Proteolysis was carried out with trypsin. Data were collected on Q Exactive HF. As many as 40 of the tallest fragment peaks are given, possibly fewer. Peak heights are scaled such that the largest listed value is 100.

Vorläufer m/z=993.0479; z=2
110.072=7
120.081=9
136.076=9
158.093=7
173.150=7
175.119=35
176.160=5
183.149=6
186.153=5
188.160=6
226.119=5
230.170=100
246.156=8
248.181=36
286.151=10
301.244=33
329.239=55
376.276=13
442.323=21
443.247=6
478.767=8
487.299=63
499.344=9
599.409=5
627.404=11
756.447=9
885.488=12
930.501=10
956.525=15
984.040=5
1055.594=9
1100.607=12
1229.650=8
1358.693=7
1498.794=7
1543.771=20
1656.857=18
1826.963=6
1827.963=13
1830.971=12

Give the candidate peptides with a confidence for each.
[TMT6plex]-VIGQEEAVSAVADAIQR - 0.99

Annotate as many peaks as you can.
230.170: tag ion
487.299: y4
329.239: b1
175.119: y1
301.244: a1
442.323: b2
1543.771: y15
1656.857: y16
956.525: b7
1100.607: y11
885.488: b6
627.404: b4
286.151: y2-NH3
930.501: y9
1055.594: b8
499.344: b3
756.447: b5
1229.650: y12
1498.794: b13
1358.693: y13
158.093: y1-NH3
984.040: precursor-H2O++
599.409: a4

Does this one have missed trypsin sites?
None were missed.

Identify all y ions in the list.
y1, y4, y9, y11, y12, y13, y15 and y16.

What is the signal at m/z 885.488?
The m/z 885.488 peak is b6, meaning the first 6 residues (VIGQEE), charge 1+.

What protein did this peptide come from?
Chaperone protein ClpB 1 (clpB1, P53533), residues 576 to 592 (other genes whose proteins hold it: 1).